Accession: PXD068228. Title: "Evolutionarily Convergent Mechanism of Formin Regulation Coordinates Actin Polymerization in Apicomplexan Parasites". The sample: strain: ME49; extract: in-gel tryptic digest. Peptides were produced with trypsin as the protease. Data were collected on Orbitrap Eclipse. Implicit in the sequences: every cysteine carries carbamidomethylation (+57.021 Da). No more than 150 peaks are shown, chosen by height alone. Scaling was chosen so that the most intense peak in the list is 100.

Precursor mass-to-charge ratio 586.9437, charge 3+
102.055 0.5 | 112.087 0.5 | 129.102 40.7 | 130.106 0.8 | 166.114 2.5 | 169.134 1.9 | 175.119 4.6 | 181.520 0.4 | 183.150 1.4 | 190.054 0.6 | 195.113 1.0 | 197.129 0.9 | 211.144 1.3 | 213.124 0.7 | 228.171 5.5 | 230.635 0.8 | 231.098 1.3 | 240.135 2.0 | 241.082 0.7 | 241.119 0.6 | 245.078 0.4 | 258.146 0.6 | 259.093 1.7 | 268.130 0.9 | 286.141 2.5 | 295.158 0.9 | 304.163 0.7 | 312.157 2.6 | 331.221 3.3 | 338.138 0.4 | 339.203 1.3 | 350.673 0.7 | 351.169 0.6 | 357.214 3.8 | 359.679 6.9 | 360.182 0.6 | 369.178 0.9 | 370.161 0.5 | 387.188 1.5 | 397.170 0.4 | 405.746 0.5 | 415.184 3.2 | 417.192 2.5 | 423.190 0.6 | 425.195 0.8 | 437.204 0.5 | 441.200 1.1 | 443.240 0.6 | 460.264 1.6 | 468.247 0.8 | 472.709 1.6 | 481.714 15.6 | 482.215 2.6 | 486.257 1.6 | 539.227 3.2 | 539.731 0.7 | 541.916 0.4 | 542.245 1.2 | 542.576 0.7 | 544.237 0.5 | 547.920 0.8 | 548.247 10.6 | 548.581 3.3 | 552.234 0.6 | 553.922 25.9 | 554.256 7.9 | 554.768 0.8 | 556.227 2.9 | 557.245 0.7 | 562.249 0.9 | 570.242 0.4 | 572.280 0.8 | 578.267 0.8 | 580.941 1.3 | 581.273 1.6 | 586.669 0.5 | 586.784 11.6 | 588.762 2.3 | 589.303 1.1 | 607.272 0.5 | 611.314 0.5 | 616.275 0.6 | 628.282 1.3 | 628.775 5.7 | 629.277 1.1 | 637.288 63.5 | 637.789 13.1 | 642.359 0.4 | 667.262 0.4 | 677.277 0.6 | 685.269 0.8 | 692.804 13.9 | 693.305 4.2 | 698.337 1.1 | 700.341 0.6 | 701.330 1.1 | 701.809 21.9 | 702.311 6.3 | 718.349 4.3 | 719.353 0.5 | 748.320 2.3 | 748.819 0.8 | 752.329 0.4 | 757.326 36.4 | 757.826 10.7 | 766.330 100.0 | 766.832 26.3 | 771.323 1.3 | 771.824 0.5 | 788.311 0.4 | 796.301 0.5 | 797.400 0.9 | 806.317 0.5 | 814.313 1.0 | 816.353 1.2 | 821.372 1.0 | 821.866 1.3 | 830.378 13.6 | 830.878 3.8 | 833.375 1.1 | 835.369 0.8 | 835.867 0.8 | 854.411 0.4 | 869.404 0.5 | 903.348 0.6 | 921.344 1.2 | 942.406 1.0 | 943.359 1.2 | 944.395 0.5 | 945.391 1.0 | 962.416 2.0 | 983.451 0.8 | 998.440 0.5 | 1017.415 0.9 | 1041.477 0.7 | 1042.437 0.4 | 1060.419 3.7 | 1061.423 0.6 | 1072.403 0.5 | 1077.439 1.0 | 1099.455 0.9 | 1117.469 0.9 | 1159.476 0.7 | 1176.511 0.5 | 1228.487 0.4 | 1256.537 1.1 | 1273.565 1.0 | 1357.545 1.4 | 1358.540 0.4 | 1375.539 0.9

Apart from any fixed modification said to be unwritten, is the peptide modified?
No modifications to list.

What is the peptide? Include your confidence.
1. VKEEPVDEDEEERR	99%

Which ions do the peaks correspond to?
766.33 y12^2, 637.29 y10^2, 757.33 y12-H2O^2, 766.83 y12^2 isotope, 553.92 y13^3, 701.81 y11^2, 481.71 y7^2, 692.80 y11-H2O^2, 830.38 y13^2, 637.79 y10^2 isotope, 757.83 y12-H2O^2 isotope, 554.26 y13^3 isotope, 359.68 y5^2, 702.31 y11^2 isotope, 628.78 y10-NH3^2, 228.17 b2, 175.12 y1, 718.35 y5, 693.31 y11-H2O^2 isotope, 357.21 b3, 830.88 y13^2 isotope, 1060.42 y8-NH3, 331.22 y2, 539.23 y8^2, 556.23 internal PVDED, 312.16 internal PVD, 482.22 y7^2 isotope, 166.11 y2^2, 417.19 y6^2, 588.76 y9^2, 962.42 y7, 240.14 internal KE-H2O, 169.13 internal PV-CO, 259.09 internal EE, 486.26 b4, 581.27 prec-NH3^3, 472.71 y7-H2O^2, 460.26 y3, 387.19 internal KEE, 339.20 b3-H2O, 821.87 y13-NH3^2, 628.28 y10-H2O^2, 211.14 b2-NH3, 231.10 internal EE-CO, 580.94 prec-H2O^3, 816.35 y6-NH3, 441.20 internal EPVD, 833.38 y6, 701.33 y5-NH3, 1256.54 y10-NH3, 589.30 y4, 629.28 y10-NH3^2 isotope, 821.37 y13-H2O^2, 1077.44 y8, 945.39 y7-NH3, 1273.57 y10, 197.13 internal PV, 295.16 y4^2, 369.18 internal KEE-H2O, 797.40 b7, 230.64 y3^2, 572.28 y4-NH3, 468.25 b4-H2O, 685.27 internal PVDEDE, 1041.48 b9, 241.08 internal EE-H2O, 539.73 y8^2 isotope, 350.67 y5-H2O^2, 351.17 y5-NH3^2, 258.15 internal KE, 1061.42 y8-NH3 isotope, 443.24 y3-NH3, 360.18 y5^2 isotope, 700.34 y5-H2O, 544.24 internal EEER, 102.06 immonium E, 1176.51 y9, 719.35 y5 isotope, 112.09 immonium R-NH3, 245.08 internal DE